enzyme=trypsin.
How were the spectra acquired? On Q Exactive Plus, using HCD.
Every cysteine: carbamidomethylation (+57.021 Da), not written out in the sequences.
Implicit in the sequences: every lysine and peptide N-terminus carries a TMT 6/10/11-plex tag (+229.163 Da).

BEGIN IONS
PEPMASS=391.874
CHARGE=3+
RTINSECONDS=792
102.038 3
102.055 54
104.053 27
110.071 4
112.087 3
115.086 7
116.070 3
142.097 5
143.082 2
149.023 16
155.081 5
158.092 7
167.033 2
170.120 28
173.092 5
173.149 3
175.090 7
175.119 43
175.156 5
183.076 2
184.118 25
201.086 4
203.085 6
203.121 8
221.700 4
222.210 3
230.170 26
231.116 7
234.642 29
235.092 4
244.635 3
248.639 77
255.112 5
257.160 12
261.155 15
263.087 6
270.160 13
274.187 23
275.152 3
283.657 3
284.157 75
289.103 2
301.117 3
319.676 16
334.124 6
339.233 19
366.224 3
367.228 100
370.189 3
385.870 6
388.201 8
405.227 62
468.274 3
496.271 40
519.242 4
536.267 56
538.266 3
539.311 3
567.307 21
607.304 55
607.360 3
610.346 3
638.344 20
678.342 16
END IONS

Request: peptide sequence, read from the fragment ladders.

The precursor appears at m/z 391.874 with charge 3+; its neutral mass is 1172.600 Da.

y series, read from the C-terminus, starting from water plus a proton (19.018):
y1 175.119: +156.101 = R
y2 274.187: +99.068 = V
y3 405.227: +131.040 = M
y4 536.267: +131.040 = M
y5 607.304: +71.037 = A
y6 678.342: +71.038 = A
Interval from the last y ion to the full peptide (MH+): 495.27 = a mass that would fit E + H, after taking off the terminal +229.16

Take a proton (1.007) as the start and read the b series from the N-terminus:
b1 367.228: +366.221 = H with the terminal +229.16
b2 496.271: +129.043 = E
b3 567.307: +71.036 = A
b4 638.344: +71.037 = A

Assigned peptide HEAAMMVR, theoretical mass 1172.600 Da.

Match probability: 0.99
Ions assigned:
102.055,imm. E
104.053,imm. M
110.071,imm. H
112.087,imm. R-17
115.086,AA-28 internal
143.082,AA internal
158.092,y1-17
173.092,EA-28 internal
175.090,AM-28 internal
175.119,y1
183.076,EA-18 internal
184.118,b1^2
201.086,EA internal
203.085,AM internal
203.121,MV-28 internal
230.170,cleaved tag
231.116,MV internal
235.092,MM-28 internal
248.639,b2^2
257.160,y2-17
263.087,MM internal
274.187,y2
275.152,b3-18^2
284.157,b3^2
319.676,b4^2
334.124,AMM internal
339.233,a1
367.228,b1
385.870,precursor-18^3
388.201,y3-17
405.227,y3
468.274,a2
496.271,b2
519.242,y4-17
536.267,y4
539.311,a3
567.307,b3
607.304,y5
610.346,a4
638.344,b4
678.342,y6